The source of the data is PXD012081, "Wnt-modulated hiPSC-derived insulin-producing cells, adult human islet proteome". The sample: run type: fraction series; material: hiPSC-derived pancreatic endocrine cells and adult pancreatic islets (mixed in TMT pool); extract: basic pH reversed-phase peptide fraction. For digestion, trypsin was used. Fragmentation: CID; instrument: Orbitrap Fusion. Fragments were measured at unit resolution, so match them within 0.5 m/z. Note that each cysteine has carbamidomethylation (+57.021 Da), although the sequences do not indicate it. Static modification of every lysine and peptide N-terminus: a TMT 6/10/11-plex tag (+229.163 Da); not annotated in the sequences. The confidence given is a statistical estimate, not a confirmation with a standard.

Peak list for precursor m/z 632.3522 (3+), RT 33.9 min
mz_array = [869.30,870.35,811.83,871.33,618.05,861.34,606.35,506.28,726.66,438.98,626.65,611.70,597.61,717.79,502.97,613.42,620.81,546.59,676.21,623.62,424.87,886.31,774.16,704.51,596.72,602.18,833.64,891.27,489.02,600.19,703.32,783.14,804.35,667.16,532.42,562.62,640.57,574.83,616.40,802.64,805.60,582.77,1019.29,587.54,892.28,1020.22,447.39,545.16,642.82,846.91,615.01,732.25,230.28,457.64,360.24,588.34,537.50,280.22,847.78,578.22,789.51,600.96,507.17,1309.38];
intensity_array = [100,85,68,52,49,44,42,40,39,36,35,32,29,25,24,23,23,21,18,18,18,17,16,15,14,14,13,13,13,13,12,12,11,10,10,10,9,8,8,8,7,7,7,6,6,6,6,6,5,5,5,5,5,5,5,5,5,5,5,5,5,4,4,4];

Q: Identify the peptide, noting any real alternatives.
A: {"KCEQSTSATLGVR": "99%"}

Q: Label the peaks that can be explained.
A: b3²⁺ (438.98), b4²⁺ (502.97), y5 (545.16), b5²⁺ (546.59), y11²⁺ (574.83), b1 (587.54), b6²⁺ (596.72), y6 (616.40), p-H2O³⁺ (626.65), b7²⁺ (640.57), b8²⁺ (676.21), y7 (703.32), b9²⁺ (726.66), b10-H2O²⁺ (774.16), b10²⁺ (783.14), b11-H2O²⁺ (802.64), y8 (804.35), b11²⁺ (811.83), b12²⁺ (861.34), y9 (891.27), y9+i (892.28)

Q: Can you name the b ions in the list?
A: b1, b3, b4, b5, b6, b7, b8, b9, b10, b11 and b12.

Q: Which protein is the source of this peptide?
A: Inositol hexakisphosphate kinase 1 (IP6K1, Q92551), residues 247 to 259.

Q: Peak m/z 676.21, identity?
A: What appears at m/z 676.21 is b8²⁺, namely the first 8 residues (KCEQSTSA), charge 2+.